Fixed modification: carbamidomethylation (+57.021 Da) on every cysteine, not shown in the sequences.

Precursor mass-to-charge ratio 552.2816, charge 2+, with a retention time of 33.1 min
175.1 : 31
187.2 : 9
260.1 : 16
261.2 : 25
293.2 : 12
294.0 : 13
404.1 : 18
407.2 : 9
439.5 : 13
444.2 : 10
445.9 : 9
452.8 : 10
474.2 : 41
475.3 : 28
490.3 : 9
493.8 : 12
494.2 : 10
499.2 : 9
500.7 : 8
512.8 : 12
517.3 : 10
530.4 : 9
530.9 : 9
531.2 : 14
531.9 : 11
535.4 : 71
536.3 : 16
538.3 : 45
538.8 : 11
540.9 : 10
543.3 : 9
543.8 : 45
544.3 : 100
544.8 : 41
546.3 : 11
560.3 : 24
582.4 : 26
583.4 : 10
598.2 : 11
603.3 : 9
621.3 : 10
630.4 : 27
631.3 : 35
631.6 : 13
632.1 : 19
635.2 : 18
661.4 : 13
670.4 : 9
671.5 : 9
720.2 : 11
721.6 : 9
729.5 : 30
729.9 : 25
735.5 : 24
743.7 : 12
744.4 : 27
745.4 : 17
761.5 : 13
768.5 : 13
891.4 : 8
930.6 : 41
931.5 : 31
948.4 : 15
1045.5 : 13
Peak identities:
544.3 → precursor-NH3(2+)
474.2 → y4
175.1 → y1
630.4 → b6
444.2 → b4
445.9 → y8(2+)
543.3 → precursor-H2O(2+)
603.3 → y5
Sequence: RGMVGELGER
Certainty: probable, 95%
Modified residues: none
Molecular formula: C44H78N16O15S
Mass error: -6.0 ppm
Share of listed intensity explained: 19%
Cleavages seen: 5 of 9
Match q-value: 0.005
Source protein: Elongation factor G, mitochondrial (AB1Y20_018952, A0AB34JSS2)
Residues: 668-677
Residues the ladder does not order: R1-G2, M3-V4, L7-E9

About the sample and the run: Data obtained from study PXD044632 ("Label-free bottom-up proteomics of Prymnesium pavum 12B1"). Species: Prymnesium parvum. Recorded for this sample: strain: 12B1; material: lyophilized cell pellet; extract: tryptic peptides (urea/SDS lysate). Proteins were digested with trypsin. The measurements used Orbitrap Fusion as the mass spectrometer and CID for fragmentation. Fragment m/z values are accurate only to about 0.5.